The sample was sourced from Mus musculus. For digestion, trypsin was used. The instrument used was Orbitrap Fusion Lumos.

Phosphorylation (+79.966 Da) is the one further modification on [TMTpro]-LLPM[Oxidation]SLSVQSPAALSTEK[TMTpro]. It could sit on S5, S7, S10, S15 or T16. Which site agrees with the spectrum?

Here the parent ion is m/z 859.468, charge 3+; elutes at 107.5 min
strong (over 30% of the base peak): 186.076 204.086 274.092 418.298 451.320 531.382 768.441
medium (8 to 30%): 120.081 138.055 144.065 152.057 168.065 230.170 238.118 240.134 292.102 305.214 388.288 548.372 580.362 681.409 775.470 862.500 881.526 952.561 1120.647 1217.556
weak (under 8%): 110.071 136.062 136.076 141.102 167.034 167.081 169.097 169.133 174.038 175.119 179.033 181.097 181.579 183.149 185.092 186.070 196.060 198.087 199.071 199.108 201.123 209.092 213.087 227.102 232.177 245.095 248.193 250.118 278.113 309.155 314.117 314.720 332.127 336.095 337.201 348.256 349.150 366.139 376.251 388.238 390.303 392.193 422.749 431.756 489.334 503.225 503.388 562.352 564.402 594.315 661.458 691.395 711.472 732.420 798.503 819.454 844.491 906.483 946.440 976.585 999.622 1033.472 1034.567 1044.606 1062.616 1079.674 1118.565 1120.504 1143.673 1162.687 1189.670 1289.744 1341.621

ion(s): b7 at 1062.616 and b9 at 1289.744 | fits: S10 | does not fit: S7. When tested against b5 at 862.500, b7 at 1062.616 and b9 at 1289.744, the placement at S10 holds and the placement at S5 does not. The site that agrees with y4 at 768.441, y5 at 881.526 and y6 at 952.561 is S10 and not S15. It sits on S10: [TMTpro]-LLPM[Oxidation]SLSVQS[Phospho]PAALSTEK[TMTpro].

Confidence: very high
Annotation: 240.134 [internal PAA]; 305.214 [intact tag]; 314.117 [internal PM[Oxidation]S-H2O]; 332.127 [internal PM[Oxidation]S]; 336.095 [internal S[Phospho]PA]; 390.303 [a1]; 418.298 [b1]; 451.320 [y1]; 503.388 [a2]; 531.382 [b2]; 562.352 [y2-H2O]; 580.362 [y2]; 681.409 [y3]; 711.472 [b4-CH4SO]; 768.441 [y4]; 775.470 [b4]; 798.503 [b5-CH4SO]; 844.491 [b5-H2O]; 862.500 [b5]; 881.526 [y5]; 952.561 [y6]; 1044.606 [b7-H2O]; 1062.616 [b7]; 1120.647 [y8]; 1143.673 [b8-H2O]; 1189.670 [y9-H3PO4]; 1289.744 [b9]